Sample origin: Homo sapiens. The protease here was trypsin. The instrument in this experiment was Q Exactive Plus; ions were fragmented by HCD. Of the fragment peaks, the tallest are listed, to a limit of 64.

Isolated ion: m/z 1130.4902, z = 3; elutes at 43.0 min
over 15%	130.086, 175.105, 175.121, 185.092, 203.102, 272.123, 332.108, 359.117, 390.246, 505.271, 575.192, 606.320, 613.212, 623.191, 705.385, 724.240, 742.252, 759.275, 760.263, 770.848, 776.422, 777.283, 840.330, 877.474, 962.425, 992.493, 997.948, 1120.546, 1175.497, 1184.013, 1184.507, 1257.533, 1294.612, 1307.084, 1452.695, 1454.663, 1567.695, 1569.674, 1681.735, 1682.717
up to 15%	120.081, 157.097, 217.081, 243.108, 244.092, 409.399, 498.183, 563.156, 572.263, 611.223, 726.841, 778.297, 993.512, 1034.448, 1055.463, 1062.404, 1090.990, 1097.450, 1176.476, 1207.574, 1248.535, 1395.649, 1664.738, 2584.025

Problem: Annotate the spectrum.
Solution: 120.081: imm F | 175.105: a2+ | 175.121: y1+ | 185.092: b2-H2O+ | 203.102: b2+ | 217.081: int. SE | 243.108: int. NQ | 244.092: int. NE | 272.123: b3-H2O+ | 332.108: int. SED | 359.117: int. EDN | 390.246: y3+ | 505.271: y4+ | 606.320: y5+ | 705.385: y6+ | 726.841: y14++ | 759.275: b7-H2O+ | 760.263: b7-NH3+ | 776.422: y7+ | 777.283: b7+ | 877.474: y8+ | 962.425: y18++ | 992.493: y9+ | 997.948: y19++ | 1055.463: y20++ | 1090.990: y21++ | 1120.546: y10+ | 1175.497: y23-NH3++ | 1184.013: y23++ | 1184.507: y23++ isotope | 1207.574: y11+ | 1248.535: y24-H2O++ | 1257.533: y24++ | 1294.612: y12+ | 1307.084: y25++ | 1395.649: y13+ | 1452.695: y14+ | 1567.695: y15+ | 1664.738: y16-NH3+ | 1681.735: y16+

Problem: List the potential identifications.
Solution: TTSEDNEVFGEADANQNN(deam)GTSSQDTAVTDSKR
P(correct): 98%

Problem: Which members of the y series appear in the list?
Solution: y1, y3, y4, y5, y6, y7, y8, y9, y10, y11, y12, y13, y14, y15, y16, y18, y19, y20, y21, y23, y24 and y25.

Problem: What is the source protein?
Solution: Myelin basic protein (MBP, P02686), residues 38 to 69.

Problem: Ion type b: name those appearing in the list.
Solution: b2 and b7.